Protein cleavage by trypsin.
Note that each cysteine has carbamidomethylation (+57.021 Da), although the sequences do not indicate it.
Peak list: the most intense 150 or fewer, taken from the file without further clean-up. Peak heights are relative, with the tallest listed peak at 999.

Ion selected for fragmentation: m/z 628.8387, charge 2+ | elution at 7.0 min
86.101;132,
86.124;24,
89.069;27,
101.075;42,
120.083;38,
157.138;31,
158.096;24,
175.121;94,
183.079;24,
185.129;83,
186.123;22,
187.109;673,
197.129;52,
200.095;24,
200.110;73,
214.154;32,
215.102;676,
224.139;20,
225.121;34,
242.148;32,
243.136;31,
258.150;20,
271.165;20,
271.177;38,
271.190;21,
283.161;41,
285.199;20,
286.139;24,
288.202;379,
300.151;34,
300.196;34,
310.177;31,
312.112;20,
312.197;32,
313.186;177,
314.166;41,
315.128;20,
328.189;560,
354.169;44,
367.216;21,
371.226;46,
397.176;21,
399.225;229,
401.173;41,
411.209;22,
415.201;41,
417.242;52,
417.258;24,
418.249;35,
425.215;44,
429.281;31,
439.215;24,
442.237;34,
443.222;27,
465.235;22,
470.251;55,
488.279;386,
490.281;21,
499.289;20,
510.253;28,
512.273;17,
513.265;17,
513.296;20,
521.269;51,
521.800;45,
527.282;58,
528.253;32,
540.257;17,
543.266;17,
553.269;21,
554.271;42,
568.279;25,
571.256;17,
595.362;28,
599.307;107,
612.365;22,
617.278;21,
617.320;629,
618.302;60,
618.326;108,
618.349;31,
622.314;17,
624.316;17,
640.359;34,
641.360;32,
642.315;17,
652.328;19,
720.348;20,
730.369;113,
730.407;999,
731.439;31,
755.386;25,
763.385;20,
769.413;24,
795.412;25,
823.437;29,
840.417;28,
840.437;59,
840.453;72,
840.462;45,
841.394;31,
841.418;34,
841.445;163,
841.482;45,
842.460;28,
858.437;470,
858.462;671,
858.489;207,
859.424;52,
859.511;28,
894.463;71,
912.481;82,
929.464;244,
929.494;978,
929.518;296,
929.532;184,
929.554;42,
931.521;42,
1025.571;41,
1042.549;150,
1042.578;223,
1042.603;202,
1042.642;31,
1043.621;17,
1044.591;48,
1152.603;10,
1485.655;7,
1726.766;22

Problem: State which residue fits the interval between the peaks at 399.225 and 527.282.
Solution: The difference is 128.057, which corresponds to glutamine (Q), residue mass 128.059.

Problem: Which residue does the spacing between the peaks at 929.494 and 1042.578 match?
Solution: That is a gap of 113.084, so it matches leucine or isoleucine (L/I) (residue mass 113.084).

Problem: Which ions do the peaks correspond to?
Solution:
ion	m/z
y6	730.41
y8	929.49
b2	215.10
a2	187.11
y7	858.46
y5	617.32
b3	328.19
y4	488.28
y2	288.20
b4	399.23
y9	1042.58
int(LAQ)	313.19
y7-NH3	841.45
y5 M+1	618.33
y5-H2O	599.31
y1	175.12
int(LA)	185.13
y8-NH3	912.48
b8	840.45
b5	527.28
y3	417.24
a4	371.23
y9++	521.80
y9-NH3	1025.57
y2-NH3	271.18
b6	640.36
a3	300.20
int(QL-CO)	214.15
int(QL)	242.15
b3-H2O	310.18
b5-NH3	510.25
b7	769.41
a5	499.29

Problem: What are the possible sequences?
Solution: DVLAQLEAELR, 99%

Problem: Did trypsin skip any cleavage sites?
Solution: The peptide contains none.

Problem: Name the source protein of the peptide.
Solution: Uncharacterized protein (HG562_03020, A0AAE7P7T9, Helicobacter pylori), residues 149 to 159 (shared; other genes: 25).

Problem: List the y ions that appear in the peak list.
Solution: y1, y2, y3, y4, y5, y6, y7, y8 and y9.